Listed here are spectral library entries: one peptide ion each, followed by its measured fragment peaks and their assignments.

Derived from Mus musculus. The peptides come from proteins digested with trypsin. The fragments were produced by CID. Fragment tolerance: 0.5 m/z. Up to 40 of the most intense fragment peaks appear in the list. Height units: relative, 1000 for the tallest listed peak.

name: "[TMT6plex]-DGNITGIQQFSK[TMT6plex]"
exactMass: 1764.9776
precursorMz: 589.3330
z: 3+
mz_values: [257.15, 319.28, 360.80, 376.32, 377.26, 385.24, 425.17, 433.86, 450.69, 463.38, 514.72, 526.15, 549.99, 553.73, 559.10, 560.15, 562.97, 564.74, 568.17, 569.14, 570.86, 571.67, 577.27, 578.83, 580.31, 583.29, 603.74, 610.23, 627.89, 629.21, 638.26, 652.39, 686.99, 695.76, 730.32, 738.42, 787.16, 802.09, 866.49, 900.46]
intensity_values: [45, 141, 48, 298, 52, 40, 47, 89, 287, 519, 62, 74, 70, 70, 49, 51, 640, 45, 124, 43, 56, 88, 174, 416, 208, 403, 54, 337, 41, 52, 69, 1000, 40, 322, 64, 113, 63, 46, 50, 150]
ann: [null, null, null, "y1", "y1 M+1", null, null, "y5(2+)", "b7(2+)", "y2", "b8(2+)", null, null, null, null, null, null, null, null, null, null, null, null, "b9(2+)", null, "precursor-H2O(3+)", null, "y3", null, "b4", null, "b10(2+)", "b11-H2O(2+)", "b11(2+)", "b5", "y4", null, null, "y5", "b7"]
Estimated probability: 0.99